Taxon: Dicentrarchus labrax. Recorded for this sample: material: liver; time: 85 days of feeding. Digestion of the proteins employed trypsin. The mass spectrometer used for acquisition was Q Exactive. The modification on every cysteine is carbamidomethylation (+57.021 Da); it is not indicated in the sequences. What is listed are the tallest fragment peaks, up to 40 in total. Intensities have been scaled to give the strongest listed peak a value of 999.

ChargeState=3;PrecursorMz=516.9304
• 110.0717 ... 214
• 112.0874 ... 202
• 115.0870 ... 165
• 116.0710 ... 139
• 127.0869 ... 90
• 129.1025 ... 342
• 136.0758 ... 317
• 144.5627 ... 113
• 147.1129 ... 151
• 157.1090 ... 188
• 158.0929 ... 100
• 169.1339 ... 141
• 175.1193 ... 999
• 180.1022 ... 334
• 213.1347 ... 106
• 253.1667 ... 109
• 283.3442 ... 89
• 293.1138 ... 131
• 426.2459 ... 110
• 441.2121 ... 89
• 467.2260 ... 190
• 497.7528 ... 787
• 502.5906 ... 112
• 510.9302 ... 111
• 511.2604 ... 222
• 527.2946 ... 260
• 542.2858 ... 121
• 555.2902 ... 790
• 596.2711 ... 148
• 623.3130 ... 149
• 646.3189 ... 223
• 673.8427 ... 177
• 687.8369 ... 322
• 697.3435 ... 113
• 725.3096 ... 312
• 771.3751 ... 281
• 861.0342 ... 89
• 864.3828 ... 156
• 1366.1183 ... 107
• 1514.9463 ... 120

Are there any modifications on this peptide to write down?
No, none.

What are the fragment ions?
{"175.1193": "y1 +R", "467.2260": "y3 +YE", "596.2711": "y4 +E", "725.3096": "y5 +E", "441.2121": "y6++ +R", "497.7528": "y7++ +I", "646.3189": "y10++ +PAE", "426.2459": "b4", "555.2902": "b5 +E", "623.3130": "b10++", "687.8369": "b11++ +E", "157.1090": "y1-H2O", "158.0929": "y1-NH3", "864.3828": "y6-NH3", "527.2946": "a5", "510.9302": "prec-H2O+++", "511.2604": "prec-NH3+++", "293.1138": "int EY", "112.0874": "imm R-NH3", "136.0758": "imm Y"}

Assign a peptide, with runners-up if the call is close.
RTPAEIREEYER 99%